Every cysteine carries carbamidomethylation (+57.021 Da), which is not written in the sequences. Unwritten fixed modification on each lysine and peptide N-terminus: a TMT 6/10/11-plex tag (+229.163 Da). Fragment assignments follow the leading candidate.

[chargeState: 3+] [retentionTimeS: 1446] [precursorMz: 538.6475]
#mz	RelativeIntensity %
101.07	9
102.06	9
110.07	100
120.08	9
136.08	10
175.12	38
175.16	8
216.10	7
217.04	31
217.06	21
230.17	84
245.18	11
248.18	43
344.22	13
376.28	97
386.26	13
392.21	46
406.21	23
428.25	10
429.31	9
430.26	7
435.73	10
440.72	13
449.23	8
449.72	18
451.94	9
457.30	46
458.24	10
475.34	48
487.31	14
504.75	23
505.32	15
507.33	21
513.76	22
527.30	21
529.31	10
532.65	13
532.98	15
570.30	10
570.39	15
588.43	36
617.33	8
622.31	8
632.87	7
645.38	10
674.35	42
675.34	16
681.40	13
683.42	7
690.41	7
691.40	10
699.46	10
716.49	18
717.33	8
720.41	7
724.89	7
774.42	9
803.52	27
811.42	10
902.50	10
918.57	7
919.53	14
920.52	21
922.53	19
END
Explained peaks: y1 376.28; y2 475.34; y3 588.43; y4 716.49; y5 803.52; b2 457.30; b3 617.33; b4 674.35; b5 811.42; b5^2 406.21; b6^2 449.72; b7^2 513.76; b8^2 570.30; y4-NH3 699.46; b6-H2O^2 440.72; b7-H2O^2 504.75; a2 429.31; p-H2O^3 532.65; p-NH3^3 532.98; SQ internal 216.10; Q immonium 101.07; H immonium 110.07; cleaved tag 230.17
Matches:
1. LNCGHSQLVK	98%
Mods: only the fixed ones
Monoisotopic mass: 1612.9125 Da
Precursor mass error: +5.1 ppm
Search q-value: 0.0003
Neutral mass: 1612.921 Da
Stretches of unproven order: L1-N2

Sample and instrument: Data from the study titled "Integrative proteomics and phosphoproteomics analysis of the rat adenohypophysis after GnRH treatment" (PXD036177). Origin (species): Rattus norvegicus. The sample: material: adenohypophysis; multiplexed conditions: negative control and GnRH (gonadorelin) treated. Protease for the digest: trypsin. The mass spectrometer used was Q Exactive HF, with HCD as the fragmentation method.